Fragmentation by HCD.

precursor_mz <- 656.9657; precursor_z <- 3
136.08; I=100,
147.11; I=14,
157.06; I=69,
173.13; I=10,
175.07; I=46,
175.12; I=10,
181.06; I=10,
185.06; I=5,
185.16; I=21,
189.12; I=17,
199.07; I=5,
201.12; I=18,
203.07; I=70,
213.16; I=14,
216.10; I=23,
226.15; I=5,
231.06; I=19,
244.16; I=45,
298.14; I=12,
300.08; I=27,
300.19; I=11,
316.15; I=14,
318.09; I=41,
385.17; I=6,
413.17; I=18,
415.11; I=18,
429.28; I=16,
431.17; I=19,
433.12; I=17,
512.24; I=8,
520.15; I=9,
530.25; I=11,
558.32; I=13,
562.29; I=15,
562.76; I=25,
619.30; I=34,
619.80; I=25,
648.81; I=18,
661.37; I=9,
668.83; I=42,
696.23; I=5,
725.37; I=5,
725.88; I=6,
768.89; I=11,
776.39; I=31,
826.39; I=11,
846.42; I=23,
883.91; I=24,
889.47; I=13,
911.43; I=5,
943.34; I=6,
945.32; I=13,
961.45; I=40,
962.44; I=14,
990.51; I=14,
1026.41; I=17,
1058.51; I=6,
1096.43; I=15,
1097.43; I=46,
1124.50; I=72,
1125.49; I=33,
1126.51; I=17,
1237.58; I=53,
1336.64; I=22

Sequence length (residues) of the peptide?
17 residues in total.

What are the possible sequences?
SDDDSIVLYDC[+57.0215]QEGKPK, probability 99%

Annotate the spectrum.
- 147.11: y1
- 244.16: y2
- 429.28: y4
- 558.32: y5
- 846.42: y7
- 1124.50: y9
- 562.76: y9^2
- 1237.58: y10
- 619.30: y10^2
- 1336.64: y11
- 668.83: y11^2
- 725.37: y12^2
- 768.89: y13^2
- 883.91: y15^2
- 203.07: b2
- 318.09: b3
- 433.12: b4
- 520.15: b5
- 226.15: y2-18
- 185.06: b2-18
- 300.08: b3-18
- 415.11: b4-18
- 175.07: a2
- 173.13: internal SI-28
- 185.16: internal IV-28
- 201.12: internal SI
- 213.16: internal IV
- 231.06: internal DD
- 298.14: internal DSI-18
- 300.19: internal SIV
- 316.15: internal DSI
- 431.17: internal DDSI
- 136.08: imm(Y)